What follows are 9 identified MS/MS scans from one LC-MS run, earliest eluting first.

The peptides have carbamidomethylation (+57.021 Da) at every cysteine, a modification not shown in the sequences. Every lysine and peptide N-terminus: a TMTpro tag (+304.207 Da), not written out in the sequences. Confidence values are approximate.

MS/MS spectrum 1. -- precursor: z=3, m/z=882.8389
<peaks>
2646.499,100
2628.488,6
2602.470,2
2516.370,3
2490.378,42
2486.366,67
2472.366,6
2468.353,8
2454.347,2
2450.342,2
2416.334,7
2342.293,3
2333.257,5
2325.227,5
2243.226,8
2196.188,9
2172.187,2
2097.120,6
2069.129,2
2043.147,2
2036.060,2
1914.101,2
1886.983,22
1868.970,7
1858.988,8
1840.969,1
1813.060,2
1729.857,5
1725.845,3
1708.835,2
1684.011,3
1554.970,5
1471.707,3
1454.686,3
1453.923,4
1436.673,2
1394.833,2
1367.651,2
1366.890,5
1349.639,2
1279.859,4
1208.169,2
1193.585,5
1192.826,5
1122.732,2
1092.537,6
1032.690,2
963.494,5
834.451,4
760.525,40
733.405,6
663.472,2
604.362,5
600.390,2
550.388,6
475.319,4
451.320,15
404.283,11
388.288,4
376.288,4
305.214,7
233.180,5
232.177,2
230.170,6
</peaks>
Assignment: VAEETEETSSSKPLVK
Certainty: 99%
Next best: none close
Labelled peaks:
<peaks>
2646.499,100 precursor
2628.488,6 none
2602.470,2 none
2516.370,3 none
2490.378,42 none
2486.366,67 none
2472.366,6 none
2468.353,8 none
2454.347,2 none
2450.342,2 none
2416.334,7 none
2342.293,3 none
2333.257,5 none
2325.227,5 none
2243.226,8 y15
2196.188,9 b15
2172.187,2 y14
2097.120,6 b14
2069.129,2 a14
2043.147,2 y13
2036.060,2 none
1914.101,2 y12
1886.983,22 b12
1868.970,7 b12-18
1858.988,8 a12
1840.969,1 none
1813.060,2 y11
1729.857,5 none
1725.845,3 none
1708.835,2 none
1684.011,3 y10
1554.970,5 y9
1471.707,3 none
1454.686,3 b11
1453.923,4 y8
1436.673,2 b11-18
1394.833,2 none
1367.651,2 b10
1366.890,5 y7
1349.639,2 b10-18
1279.859,4 y6
1208.169,2 none
1193.585,5 b8
1192.826,5 y5
1122.732,2 none
1092.537,6 b7
1032.690,2 none
963.494,5 b6
834.451,4 b5
760.525,40 y4
733.405,6 b4
663.472,2 y3
604.362,5 b3
600.390,2 none
550.388,6 y2
475.319,4 b2
451.320,15 y1
404.283,11 b1
388.288,4 none
376.288,4 a1
305.214,7 cleaved tag
233.180,5 none
232.177,2 none
230.170,6 none
</peaks>

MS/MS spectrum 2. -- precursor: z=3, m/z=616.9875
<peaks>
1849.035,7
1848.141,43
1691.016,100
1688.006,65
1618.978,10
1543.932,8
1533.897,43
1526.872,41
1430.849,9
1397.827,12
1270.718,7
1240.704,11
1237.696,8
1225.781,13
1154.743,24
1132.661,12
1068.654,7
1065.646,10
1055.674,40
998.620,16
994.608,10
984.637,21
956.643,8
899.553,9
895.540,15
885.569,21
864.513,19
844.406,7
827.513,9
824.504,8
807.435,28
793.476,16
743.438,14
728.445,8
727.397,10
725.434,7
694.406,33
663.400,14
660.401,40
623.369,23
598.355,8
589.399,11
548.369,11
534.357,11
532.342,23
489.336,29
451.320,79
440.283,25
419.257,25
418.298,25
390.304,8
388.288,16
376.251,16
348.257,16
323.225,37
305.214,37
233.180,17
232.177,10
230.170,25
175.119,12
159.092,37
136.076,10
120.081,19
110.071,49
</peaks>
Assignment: NLQM(+15.99)WEEM(+15.99)K
Certainty: 99%
Next best: none close
Labelled peaks:
<peaks>
1849.035,7 none
1848.141,43 none
1691.016,100 none
1688.006,65 none
1618.978,10 none
1543.932,8 none
1533.897,43 none
1526.872,41 none
1430.849,9 none
1397.827,12 none
1270.718,7 none
1240.704,11 none
1237.696,8 none
1225.781,13 none
1154.743,24 none
1132.661,12 none
1068.654,7 none
1065.646,10 none
1055.674,40 none
998.620,16 none
994.608,10 none
984.637,21 none
956.643,8 none
899.553,9 none
895.540,15 none
885.569,21 none
864.513,19 none
844.406,7 none
827.513,9 none
824.504,8 none
807.435,28 b4
793.476,16 none
743.438,14 b4-64
728.445,8 none
727.397,10 y3
725.434,7 none
694.406,33 none
663.400,14 y3-64
660.401,40 b3
623.369,23 none
598.355,8 y2
589.399,11 none
548.369,11 none
534.357,11 y2-64
532.342,23 b2
489.336,29 none
451.320,79 y1
440.283,25 none
419.257,25 b1
418.298,25 none
390.304,8 none
388.288,16 none
376.251,16 none
348.257,16 none
323.225,37 none
305.214,37 cleaved tag
233.180,17 none
232.177,10 none
230.170,25 none
175.119,12 none
159.092,37 imm W
136.076,10 none
120.081,19 none
110.071,49 none
</peaks>

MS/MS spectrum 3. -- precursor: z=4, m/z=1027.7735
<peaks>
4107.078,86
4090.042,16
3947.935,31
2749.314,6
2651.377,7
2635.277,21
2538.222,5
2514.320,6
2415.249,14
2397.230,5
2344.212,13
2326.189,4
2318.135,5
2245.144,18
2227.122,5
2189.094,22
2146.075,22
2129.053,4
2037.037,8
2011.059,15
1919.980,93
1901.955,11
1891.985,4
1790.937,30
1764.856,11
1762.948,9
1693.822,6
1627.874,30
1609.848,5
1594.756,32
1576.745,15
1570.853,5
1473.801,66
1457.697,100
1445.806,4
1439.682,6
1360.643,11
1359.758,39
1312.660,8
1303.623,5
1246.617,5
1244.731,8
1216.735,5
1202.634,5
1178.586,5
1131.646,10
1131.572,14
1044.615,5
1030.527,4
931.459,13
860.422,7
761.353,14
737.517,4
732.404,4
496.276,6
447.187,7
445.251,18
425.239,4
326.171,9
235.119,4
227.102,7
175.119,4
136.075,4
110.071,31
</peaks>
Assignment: KCFSIDNPGYEPEVVAVHPGGDTVAVGGSDGNVR
Certainty: 99%
Next best: none close
Labelled peaks:
<peaks>
4107.078,86 none
4090.042,16 none
3947.935,31 none
2749.314,6 y28
2651.377,7 b18
2635.277,21 y27
2538.222,5 y26
2514.320,6 b17
2415.249,14 b16
2397.230,5 b16-18
2344.212,13 b15
2326.189,4 b15-18
2318.135,5 y24
2245.144,18 b14
2227.122,5 b14-18
2189.094,22 y23
2146.075,22 b13
2129.053,4 b13-17
2037.037,8 none
2011.059,15 none
1919.980,93 b11
1901.955,11 b11-18
1891.985,4 a11
1790.937,30 b10
1764.856,11 y19
1762.948,9 a10
1693.822,6 y18
1627.874,30 b9
1609.848,5 none
1594.756,32 y17
1576.745,15 y17-18
1570.853,5 b8
1473.801,66 b7
1457.697,100 y16
1445.806,4 a7
1439.682,6 y16-18
1360.643,11 y15
1359.758,39 b6
1312.660,8 none
1303.623,5 y14
1246.617,5 none
1244.731,8 b5
1216.735,5 a5
1202.634,5 none
1178.586,5 none
1131.646,10 b4
1131.572,14 y12
1044.615,5 b3
1030.527,4 y11
931.459,13 y10
860.422,7 y9
761.353,14 y8
737.517,4 b1
732.404,4 none
496.276,6 internal PEVVA
447.187,7 internal PGYE
445.251,18 y4
425.239,4 internal PEVV
326.171,9 internal PEV
235.119,4 internal HP
227.102,7 internal EP
175.119,4 y1
136.075,4 imm Y
110.071,31 imm H
</peaks>

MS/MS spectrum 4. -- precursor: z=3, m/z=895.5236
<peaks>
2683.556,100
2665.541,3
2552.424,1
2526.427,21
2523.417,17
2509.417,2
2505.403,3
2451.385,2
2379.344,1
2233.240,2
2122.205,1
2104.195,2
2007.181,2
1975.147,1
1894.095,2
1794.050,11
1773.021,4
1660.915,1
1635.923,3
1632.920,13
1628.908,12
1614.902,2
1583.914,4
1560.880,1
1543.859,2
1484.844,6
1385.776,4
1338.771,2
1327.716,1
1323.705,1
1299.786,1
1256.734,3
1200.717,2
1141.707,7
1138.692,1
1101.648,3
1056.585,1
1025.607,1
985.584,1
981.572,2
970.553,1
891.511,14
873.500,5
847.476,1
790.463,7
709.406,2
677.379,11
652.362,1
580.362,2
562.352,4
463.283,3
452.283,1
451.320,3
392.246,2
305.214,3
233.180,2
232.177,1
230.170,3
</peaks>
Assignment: SAVDLTPIVVEDKEEK
Certainty: 99%
Next best: none close
Labelled peaks:
<peaks>
2683.556,100 none
2665.541,3 none
2552.424,1 none
2526.427,21 none
2523.417,17 none
2509.417,2 none
2505.403,3 none
2451.385,2 none
2379.344,1 none
2233.240,2 none
2122.205,1 none
2104.195,2 none
2007.181,2 none
1975.147,1 none
1894.095,2 none
1794.050,11 y10
1773.021,4 none
1660.915,1 none
1635.923,3 none
1632.920,13 none
1628.908,12 none
1614.902,2 none
1583.914,4 y8
1560.880,1 none
1543.859,2 b12
1484.844,6 y7
1385.776,4 y6
1338.771,2 none
1327.716,1 none
1323.705,1 none
1299.786,1 b10
1256.734,3 y5
1200.717,2 b9
1141.707,7 y4
1138.692,1 none
1101.648,3 b8
1056.585,1 none
1025.607,1 none
985.584,1 none
981.572,2 none
970.553,1 b7-18
891.511,14 b6
873.500,5 b6-18
847.476,1 none
790.463,7 b5
709.406,2 y3
677.379,11 b4
652.362,1 none
580.362,2 y2
562.352,4 b3
463.283,3 b2
452.283,1 none
451.320,3 y1
392.246,2 b1
305.214,3 cleaved tag
233.180,2 none
232.177,1 none
230.170,3 none
</peaks>

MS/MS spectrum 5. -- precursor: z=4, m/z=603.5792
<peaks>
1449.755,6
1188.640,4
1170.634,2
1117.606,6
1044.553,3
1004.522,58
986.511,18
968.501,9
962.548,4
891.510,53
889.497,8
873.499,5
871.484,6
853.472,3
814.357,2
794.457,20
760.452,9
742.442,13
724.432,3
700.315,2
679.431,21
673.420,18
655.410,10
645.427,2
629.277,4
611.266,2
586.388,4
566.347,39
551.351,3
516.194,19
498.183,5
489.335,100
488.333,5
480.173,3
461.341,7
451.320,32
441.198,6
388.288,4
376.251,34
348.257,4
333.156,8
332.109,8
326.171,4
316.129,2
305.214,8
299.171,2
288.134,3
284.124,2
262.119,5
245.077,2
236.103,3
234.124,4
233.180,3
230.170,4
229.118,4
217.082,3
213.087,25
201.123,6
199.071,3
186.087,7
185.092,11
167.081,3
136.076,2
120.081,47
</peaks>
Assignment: ALPSSEDLANFAPDLDK
Certainty: 99%
Next best: none close
Labelled peaks:
<peaks>
1449.755,6 b11
1188.640,4 b9
1170.634,2 b9-18
1117.606,6 b8
1044.553,3 none
1004.522,58 b7
986.511,18 b7-18
968.501,9 none
962.548,4 y6
891.510,53 y5
889.497,8 b6
873.499,5 y5-18
871.484,6 b6-18
853.472,3 none
814.357,2 none
794.457,20 y4
760.452,9 b5
742.442,13 b5-18
724.432,3 none
700.315,2 none
679.431,21 y3
673.420,18 b4
655.410,10 b4-18
645.427,2 a4
629.277,4 internal PSSEDL
611.266,2 none
586.388,4 b3
566.347,39 y2
551.351,3 none
516.194,19 internal PSSED
498.183,5 none
489.335,100 b2
488.333,5 none
480.173,3 none
461.341,7 a2
451.320,32 y1
441.198,6 internal PDLD
388.288,4 none
376.251,34 b1
348.257,4 a1
333.156,8 internal ANF
332.109,8 internal SED
326.171,4 internal PDL
316.129,2 none
305.214,8 cleaved tag
299.171,2 internal LAN
288.134,3 none
284.124,2 internal APD
262.119,5 internal NF
245.077,2 internal ED
236.103,3 none
234.124,4 internal NF-28
233.180,3 none
230.170,4 none
229.118,4 internal DL
217.082,3 internal SE
213.087,25 internal PD
201.123,6 internal DL-28
199.071,3 internal SE-18
186.087,7 internal AN
185.092,11 internal PS
167.081,3 internal PS-18
136.076,2 none
120.081,47 imm F
</peaks>

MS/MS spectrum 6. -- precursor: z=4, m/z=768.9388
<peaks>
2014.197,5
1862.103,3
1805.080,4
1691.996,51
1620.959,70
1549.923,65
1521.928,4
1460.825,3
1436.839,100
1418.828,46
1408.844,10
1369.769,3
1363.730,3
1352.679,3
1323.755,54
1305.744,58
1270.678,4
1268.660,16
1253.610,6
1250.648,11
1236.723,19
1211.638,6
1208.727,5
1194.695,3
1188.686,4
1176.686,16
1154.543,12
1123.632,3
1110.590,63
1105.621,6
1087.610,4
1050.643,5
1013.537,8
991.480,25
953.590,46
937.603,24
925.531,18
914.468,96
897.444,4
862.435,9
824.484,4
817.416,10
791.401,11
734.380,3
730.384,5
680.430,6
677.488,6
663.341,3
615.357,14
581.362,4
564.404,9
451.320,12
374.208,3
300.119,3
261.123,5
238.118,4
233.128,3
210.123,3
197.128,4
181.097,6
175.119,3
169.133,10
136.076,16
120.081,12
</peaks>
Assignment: KTDPWSLLAALGTPVPSDLQAQR
Certainty: 99%
Next best: none close
Labelled peaks:
<peaks>
2014.197,5 none
1862.103,3 b12
1805.080,4 b11
1691.996,51 b10
1620.959,70 b9
1549.923,65 b8
1521.928,4 a8
1460.825,3 none
1436.839,100 b7
1418.828,46 b7-18
1408.844,10 a7
1369.769,3 none
1363.730,3 y13-18
1352.679,3 none
1323.755,54 b6
1305.744,58 b6-18
1270.678,4 none
1268.660,16 y12
1253.610,6 none
1250.648,11 y12-18
1236.723,19 b5
1211.638,6 y11
1208.727,5 a5
1194.695,3 none
1188.686,4 none
1176.686,16 none
1154.543,12 none
1123.632,3 none
1110.590,63 y10
1105.621,6 none
1087.610,4 none
1050.643,5 b4
1013.537,8 y9
991.480,25 none
953.590,46 b3
937.603,24 none
925.531,18 none
914.468,96 y8
897.444,4 y8-17
862.435,9 none
824.484,4 none
817.416,10 y7
791.401,11 none
734.380,3 none
730.384,5 y6
680.430,6 none
677.488,6 none
663.341,3 none
615.357,14 y5
581.362,4 none
564.404,9 none
451.320,12 none
374.208,3 none
300.119,3 internal PSD
261.123,5 none
238.118,4 none
233.128,3 none
210.123,3 none
197.128,4 internal PV
181.097,6 none
175.119,3 y1
169.133,10 internal PV-28
136.076,16 none
120.081,12 none
</peaks>

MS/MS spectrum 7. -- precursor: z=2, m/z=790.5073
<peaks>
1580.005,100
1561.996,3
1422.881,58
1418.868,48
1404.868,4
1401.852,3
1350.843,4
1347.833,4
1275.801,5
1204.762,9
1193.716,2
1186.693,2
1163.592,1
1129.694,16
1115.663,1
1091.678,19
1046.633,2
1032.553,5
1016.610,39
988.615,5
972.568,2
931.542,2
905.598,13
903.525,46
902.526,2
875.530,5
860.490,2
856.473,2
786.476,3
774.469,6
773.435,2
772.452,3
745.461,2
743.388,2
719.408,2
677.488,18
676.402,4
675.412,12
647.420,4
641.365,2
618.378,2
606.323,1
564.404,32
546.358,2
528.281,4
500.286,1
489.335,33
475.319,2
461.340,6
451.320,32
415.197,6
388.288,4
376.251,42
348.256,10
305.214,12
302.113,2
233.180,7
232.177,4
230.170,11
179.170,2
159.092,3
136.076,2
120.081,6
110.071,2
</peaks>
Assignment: AIWDLILK
Certainty: 99%
Next best: none close
Labelled peaks:
<peaks>
1580.005,100 precursor
1561.996,3 none
1422.881,58 none
1418.868,48 none
1404.868,4 none
1401.852,3 none
1350.843,4 none
1347.833,4 none
1275.801,5 none
1204.762,9 y7
1193.716,2 none
1186.693,2 none
1163.592,1 none
1129.694,16 b7
1115.663,1 none
1091.678,19 y6
1046.633,2 none
1032.553,5 none
1016.610,39 b6
988.615,5 a6
972.568,2 none
931.542,2 none
905.598,13 y5
903.525,46 b5
902.526,2 none
875.530,5 a5
860.490,2 none
856.473,2 none
786.476,3 none
774.469,6 none
773.435,2 none
772.452,3 none
745.461,2 none
743.388,2 none
719.408,2 none
677.488,18 y3
676.402,4 none
675.412,12 b3
647.420,4 a3
641.365,2 none
618.378,2 none
606.323,1 none
564.404,32 y2
546.358,2 none
528.281,4 internal IWDL
500.286,1 none
489.335,33 b2
475.319,2 none
461.340,6 a2
451.320,32 y1
415.197,6 internal IWD
388.288,4 none
376.251,42 b1
348.256,10 a1
305.214,12 cleaved tag
302.113,2 internal WD
233.180,7 none
232.177,4 none
230.170,11 none
179.170,2 none
159.092,3 imm W
136.076,2 none
120.081,6 none
110.071,2 none
</peaks>

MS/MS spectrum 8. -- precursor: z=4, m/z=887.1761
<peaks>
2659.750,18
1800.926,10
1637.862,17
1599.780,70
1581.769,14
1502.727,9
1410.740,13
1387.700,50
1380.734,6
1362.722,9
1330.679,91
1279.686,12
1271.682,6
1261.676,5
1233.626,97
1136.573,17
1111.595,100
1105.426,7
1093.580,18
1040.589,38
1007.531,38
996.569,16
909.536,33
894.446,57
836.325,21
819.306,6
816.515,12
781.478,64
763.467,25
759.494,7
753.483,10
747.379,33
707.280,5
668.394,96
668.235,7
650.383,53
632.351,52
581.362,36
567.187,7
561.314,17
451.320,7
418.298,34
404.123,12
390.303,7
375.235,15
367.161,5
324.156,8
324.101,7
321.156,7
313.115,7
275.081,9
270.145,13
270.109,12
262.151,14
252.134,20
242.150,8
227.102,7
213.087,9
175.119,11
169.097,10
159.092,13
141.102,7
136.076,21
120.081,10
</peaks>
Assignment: LYSLQSDPATYCNEPDGPPELFDAWLSR
Certainty: 99%
Next best: none close
Labelled peaks:
<peaks>
2659.750,18 none
1800.926,10 none
1637.862,17 none
1599.780,70 y14
1581.769,14 y14-18
1502.727,9 y13
1410.740,13 none
1387.700,50 y12
1380.734,6 b10
1362.722,9 b10-18
1330.679,91 y11
1279.686,12 b9
1271.682,6 none
1261.676,5 b9-18
1233.626,97 y10
1136.573,17 y9
1111.595,100 b7
1105.426,7 none
1093.580,18 b7-18
1040.589,38 none
1007.531,38 y8
996.569,16 b6
909.536,33 b5
894.446,57 y7
836.325,21 none
819.306,6 none
816.515,12 none
781.478,64 b4
763.467,25 b4-18
759.494,7 none
753.483,10 a4
747.379,33 y6
707.280,5 internal PATYCN
668.394,96 b3
668.235,7 none
650.383,53 b3-18
632.351,52 y5
581.362,36 b2
567.187,7 internal YCNE
561.314,17 y4
451.320,7 none
418.298,34 b1
404.123,12 internal CNE
390.303,7 a1
375.235,15 y3
367.161,5 internal PDGP
324.156,8 internal PPE
324.101,7 internal YC
321.156,7 none
313.115,7 none
275.081,9 internal CN
270.145,13 internal PAT
270.109,12 internal PDG
262.151,14 y2
252.134,20 internal GPP
242.150,8 internal LQ
227.102,7 internal EP
213.087,9 internal DP
175.119,11 y1
169.097,10 internal PA
159.092,13 imm W
141.102,7 internal PA-28
136.076,21 imm Y
120.081,10 imm F
</peaks>

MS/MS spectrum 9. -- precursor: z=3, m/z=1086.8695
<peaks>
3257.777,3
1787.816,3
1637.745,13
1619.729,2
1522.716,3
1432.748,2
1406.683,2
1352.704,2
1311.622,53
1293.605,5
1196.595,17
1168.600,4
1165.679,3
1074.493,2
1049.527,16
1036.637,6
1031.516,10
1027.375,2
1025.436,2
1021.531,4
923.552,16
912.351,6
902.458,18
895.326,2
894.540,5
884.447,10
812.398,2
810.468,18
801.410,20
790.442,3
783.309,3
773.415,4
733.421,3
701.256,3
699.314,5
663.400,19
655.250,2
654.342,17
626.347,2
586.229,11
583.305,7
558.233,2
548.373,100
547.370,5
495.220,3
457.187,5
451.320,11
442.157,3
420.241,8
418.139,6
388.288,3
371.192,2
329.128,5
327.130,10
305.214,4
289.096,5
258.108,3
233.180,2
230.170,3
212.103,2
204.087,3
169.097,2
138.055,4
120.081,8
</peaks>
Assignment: DYAFTFFDPNDPACQEILFDPK
Certainty: 99%
Next best: none close
Labelled peaks:
<peaks>
3257.777,3 none
1787.816,3 b13-18
1637.745,13 b11
1619.729,2 b11-18
1522.716,3 b10
1432.748,2 none
1406.683,2 none
1352.704,2 none
1311.622,53 b8
1293.605,5 b8-18
1196.595,17 b7
1168.600,4 a7
1165.679,3 y7
1074.493,2 none
1049.527,16 b6
1036.637,6 y6
1031.516,10 b6-18
1027.375,2 none
1025.436,2 none
1021.531,4 a6
923.552,16 y5
912.351,6 none
902.458,18 b5
895.326,2 none
894.540,5 none
884.447,10 b5-18
812.398,2 none
810.468,18 y4
801.410,20 b4
790.442,3 none
783.309,3 none
773.415,4 a4
733.421,3 none
701.256,3 none
699.314,5 internal PACQEI
663.400,19 y3
655.250,2 internal PNDPAC
654.342,17 b3
626.347,2 a3
586.229,11 internal PACQE
583.305,7 b2
558.233,2 none
548.373,100 y2
547.370,5 none
495.220,3 internal PNDPA
457.187,5 internal PACQ
451.320,11 y1
442.157,3 internal DPND
420.241,8 b1
418.139,6 internal CQE
388.288,3 none
371.192,2 internal QEI
329.128,5 internal PAC
327.130,10 internal DPN
305.214,4 cleaved tag
289.096,5 internal CQ
258.108,3 internal QE
233.180,2 none
230.170,3 none
212.103,2 internal PN
204.087,3 none
169.097,2 internal PA
138.055,4 none
120.081,8 imm F
</peaks>

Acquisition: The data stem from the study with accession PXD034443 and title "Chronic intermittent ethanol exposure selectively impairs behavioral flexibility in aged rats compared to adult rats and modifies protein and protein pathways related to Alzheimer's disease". The sample was obtained from Rattus norvegicus. The sample: material: hippocampus; time: aged (70 weeks old at start); tmt mix: ethanol gavage and water gavage rats; fraction: 24. The digest was prepared with trypsin. The instrument was Q Exactive HF.